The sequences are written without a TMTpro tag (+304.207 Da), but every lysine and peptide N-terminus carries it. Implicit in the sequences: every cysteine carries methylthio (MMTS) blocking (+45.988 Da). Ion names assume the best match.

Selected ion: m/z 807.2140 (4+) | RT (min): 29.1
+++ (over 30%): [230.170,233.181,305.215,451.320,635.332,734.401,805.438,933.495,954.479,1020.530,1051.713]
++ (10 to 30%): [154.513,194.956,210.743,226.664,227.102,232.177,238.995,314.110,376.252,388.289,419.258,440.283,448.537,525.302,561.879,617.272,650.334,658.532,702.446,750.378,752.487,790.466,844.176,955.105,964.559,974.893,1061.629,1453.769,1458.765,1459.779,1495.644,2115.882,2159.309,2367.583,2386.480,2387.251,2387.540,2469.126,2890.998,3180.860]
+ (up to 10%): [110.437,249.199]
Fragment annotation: y1 = 451.32, y4 = 1051.71, y5^2+ = 561.88, y9^2+ = 955.11, b1 = 419.26, b3 = 635.33, b4 = 734.40, b5 = 805.44, b6 = 933.50, b7 = 1020.53, tag ion = 305.22
Best candidate: NTDVAQSPEAPKQEAPAKK (confident)
Formula: C117[13C]28H241N29[15N]8O43
Monoisotopic mass: 3224.8511 Da
Precursor mass error: -7.5 ppm
Intensity explained: 38%
Backbone bonds with an ion: 10 of 18
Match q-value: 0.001
Protein: Ribosome-binding protein 1 (RRBP1, Q9P2E9)
Residues the ladder does not order: T2-D3, P8-A10, P11-E14, P16-K18

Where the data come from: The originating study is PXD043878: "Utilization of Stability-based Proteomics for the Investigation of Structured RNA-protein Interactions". Material from Homo sapiens was analysed. Sample details: strain: LNCaP; material: nuclear lysate. Cleaved with trypsin. Note that the data were acquired on Orbitrap Exploris 480 with HCD fragmentation.